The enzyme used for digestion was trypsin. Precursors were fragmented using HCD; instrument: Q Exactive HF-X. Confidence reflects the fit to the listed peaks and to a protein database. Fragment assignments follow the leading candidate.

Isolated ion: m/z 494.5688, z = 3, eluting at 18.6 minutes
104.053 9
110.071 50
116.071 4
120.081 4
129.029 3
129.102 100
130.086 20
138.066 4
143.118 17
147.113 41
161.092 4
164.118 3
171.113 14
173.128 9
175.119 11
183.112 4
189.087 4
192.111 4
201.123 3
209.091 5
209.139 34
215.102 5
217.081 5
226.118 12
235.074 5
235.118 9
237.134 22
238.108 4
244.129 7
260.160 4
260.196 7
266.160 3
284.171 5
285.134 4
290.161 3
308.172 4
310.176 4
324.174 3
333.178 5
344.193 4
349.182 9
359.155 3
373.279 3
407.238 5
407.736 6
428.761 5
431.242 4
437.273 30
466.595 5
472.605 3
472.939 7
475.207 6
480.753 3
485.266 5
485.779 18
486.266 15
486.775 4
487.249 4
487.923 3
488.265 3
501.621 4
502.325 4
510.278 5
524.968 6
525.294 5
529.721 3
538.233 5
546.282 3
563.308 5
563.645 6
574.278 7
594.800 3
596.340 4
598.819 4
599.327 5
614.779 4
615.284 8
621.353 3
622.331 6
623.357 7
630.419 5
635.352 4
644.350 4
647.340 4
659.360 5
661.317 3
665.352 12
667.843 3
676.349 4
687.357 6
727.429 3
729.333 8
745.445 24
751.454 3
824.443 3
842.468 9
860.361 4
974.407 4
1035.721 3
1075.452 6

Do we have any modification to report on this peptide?
No, there is none to report.

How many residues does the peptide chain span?
13 residues long.

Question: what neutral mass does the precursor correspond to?
Multiplying (m/z − 1.00728) by 3 gives a neutral mass of 1480.685 Da.

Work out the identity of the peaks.
110.071  imm. H
209.139  a2
237.134  b2
175.119  y1
104.053  imm. M
349.182  y3
729.333  y6
615.284  y5
622.331  b6
1075.452  y9
538.233  y9²⁺
407.238  b4
974.407  y8
614.779  y11-NH3²⁺
860.361  y7
308.172  b3
290.161  b3-H2O
529.721  y9-NH3²⁺

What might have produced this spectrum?
HVAVTNMNEHSSR, very high, 99%

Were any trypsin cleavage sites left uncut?
No missed cleavages.

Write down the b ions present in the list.
b2, b3, b4 and b6.

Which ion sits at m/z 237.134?
mz=237.134; ion=b2; description=the first 2 residues (HV), charge 1+